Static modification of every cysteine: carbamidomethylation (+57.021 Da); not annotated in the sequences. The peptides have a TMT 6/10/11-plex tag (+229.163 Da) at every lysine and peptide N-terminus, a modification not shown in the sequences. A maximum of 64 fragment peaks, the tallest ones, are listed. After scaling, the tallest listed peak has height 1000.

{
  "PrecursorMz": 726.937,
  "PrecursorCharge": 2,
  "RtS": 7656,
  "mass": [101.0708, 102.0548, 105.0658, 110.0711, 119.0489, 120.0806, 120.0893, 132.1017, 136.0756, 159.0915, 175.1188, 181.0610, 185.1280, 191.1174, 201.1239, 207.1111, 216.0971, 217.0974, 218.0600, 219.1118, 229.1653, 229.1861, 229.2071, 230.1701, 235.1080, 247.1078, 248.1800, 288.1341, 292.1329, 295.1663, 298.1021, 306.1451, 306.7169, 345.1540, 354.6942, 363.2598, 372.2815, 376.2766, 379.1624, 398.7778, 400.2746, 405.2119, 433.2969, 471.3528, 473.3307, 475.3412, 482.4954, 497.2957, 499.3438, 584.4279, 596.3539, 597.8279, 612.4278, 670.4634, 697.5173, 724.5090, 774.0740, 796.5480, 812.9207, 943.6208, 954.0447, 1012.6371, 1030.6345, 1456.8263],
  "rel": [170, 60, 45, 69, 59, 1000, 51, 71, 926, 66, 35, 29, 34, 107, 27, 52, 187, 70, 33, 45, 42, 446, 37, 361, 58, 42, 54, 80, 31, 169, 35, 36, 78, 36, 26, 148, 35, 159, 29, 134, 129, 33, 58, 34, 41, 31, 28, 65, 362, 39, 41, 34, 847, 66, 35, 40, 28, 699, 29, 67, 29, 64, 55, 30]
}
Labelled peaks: 132.1017 [y1], 295.1663 [y2], 400.2746 [b2], 499.3438 [b3], 612.4278 [b4], 796.5480 [b6], 943.6208 [b7], 405.2119 [y3-18], 1012.6371 [b8-18], 372.2815 [a2], 471.3528 [a3], 185.1280 [internal-IA], 191.1174 [internal-AF-28], 207.1111 [internal-FS-28], 216.0971 [internal-SQ], 217.0974 [internal-FS-18], 219.1118 [internal-AF], 235.1080 [internal-FS], 288.1341 [internal-AFS-18], 306.1451 [internal-AFS], 379.1624 [internal-SQY], 101.0708 [imm(Q)], 120.0806 [imm(F)], 136.0756 [imm(Y)], 230.1701 [intact tag]
Peptide matches:
- GLVLIAFSQYL, probability 99%
Chemical formula: C68[13C]4H114N13[15N]O17 | Calculated monoisotopic mass: 1451.8591 Da | Intensity explained: 70% | Bonds covered: 7 of 10 | Protein match: Albumin (ALB, P02769) | Species: Bos taurus | Neutral mass: 1451.859 Da | Order taken from the database: G1-L2, I5-A6, S8-Q9

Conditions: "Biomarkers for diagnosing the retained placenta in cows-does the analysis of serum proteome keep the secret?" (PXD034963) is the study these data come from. The sample analysed here came from Bos taurus. Enzyme: trypsin. Which instrument? Q Exactive.